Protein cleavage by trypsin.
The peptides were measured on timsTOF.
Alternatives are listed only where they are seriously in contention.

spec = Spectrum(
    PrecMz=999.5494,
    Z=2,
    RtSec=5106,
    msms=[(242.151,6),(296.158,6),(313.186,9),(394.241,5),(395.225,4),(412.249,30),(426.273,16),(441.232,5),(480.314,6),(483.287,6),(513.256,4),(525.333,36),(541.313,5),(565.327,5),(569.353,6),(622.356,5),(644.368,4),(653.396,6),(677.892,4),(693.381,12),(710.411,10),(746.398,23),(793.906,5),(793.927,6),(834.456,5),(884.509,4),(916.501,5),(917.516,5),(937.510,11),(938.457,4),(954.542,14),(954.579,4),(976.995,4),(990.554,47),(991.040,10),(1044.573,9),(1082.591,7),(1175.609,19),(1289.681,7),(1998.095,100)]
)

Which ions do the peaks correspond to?
| m/z | ion |
|---|---|
| 746.398 | y7 |
| 916.501 | y9 |
| 1044.573 | y11 |
| 1175.609 | y12 |
| 793.927 | y17²⁺ |
| 242.151 | b2 |
| 313.186 | b3 |
| 412.249 | b4 |
| 525.333 | b5 |
| 653.396 | b7 |
| 710.411 | b8 |
| 954.542 | b10 |
| 1082.591 | b12 |
| 834.456 | y18-H2O²⁺ |
| 296.158 | b3-NH3 |
| 394.241 | b4-H2O |
| 395.225 | b4-NH3 |
| 565.327 | b6-NH3 |
| 693.381 | b8-NH3 |
| 937.510 | b10-NH3 |
| 990.554 | precursor-H2O²⁺ |
| 991.040 | precursor-NH3²⁺ |
| 1998.095 | precursor |

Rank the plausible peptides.
QLAVLGAGLMGAGIAQVSVDK - 99%

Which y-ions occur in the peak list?
y7, y9, y11, y12 and y17.

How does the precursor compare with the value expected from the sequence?
The calculated m/z is 999.5562, so the error is -6.9 ppm.

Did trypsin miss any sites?
No.